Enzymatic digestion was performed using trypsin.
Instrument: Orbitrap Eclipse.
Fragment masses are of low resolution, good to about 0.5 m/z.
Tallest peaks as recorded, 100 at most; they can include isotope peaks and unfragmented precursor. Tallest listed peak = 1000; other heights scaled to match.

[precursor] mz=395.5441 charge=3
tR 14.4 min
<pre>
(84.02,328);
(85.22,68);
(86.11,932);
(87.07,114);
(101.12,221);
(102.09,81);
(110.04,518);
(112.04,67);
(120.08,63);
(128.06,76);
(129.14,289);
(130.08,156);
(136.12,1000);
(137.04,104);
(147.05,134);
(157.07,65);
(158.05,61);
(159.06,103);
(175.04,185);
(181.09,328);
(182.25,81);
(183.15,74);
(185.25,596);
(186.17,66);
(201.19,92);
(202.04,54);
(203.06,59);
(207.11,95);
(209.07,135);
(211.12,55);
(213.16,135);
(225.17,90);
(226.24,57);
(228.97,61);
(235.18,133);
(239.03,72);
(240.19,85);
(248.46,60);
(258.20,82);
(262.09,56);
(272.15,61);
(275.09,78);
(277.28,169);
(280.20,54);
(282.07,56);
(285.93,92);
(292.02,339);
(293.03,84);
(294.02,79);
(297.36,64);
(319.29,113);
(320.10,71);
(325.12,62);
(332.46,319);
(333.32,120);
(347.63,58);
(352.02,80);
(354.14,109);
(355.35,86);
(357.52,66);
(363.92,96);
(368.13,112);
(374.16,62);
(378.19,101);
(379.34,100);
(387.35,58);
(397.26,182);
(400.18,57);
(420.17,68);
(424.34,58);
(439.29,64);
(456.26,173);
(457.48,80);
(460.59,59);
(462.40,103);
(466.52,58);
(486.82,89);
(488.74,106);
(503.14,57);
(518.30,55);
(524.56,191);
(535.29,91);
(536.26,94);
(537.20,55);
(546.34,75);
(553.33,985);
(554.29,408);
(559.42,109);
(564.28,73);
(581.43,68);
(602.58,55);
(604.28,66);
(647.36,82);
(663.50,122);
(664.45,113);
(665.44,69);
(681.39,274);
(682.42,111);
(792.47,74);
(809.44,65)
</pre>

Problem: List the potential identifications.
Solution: LVYQQPHGSR
Confidence in the match: 99%
Runners-up: none

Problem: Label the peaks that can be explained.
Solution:
175.04,y1
262.09,y2
319.29,y3
456.26,y4
553.33,y5
277.28,y5(2+)
681.39,y6
809.44,y7
486.82,y8(2+)
213.16,b2
462.40,b8(2+)
185.25,a2 or y5(3+)
536.26,y9(2+) or y5-NH3
86.11,imm L/I
110.04,imm H
136.12,imm Y
554.29,y5 M+1
682.42,y6 M+1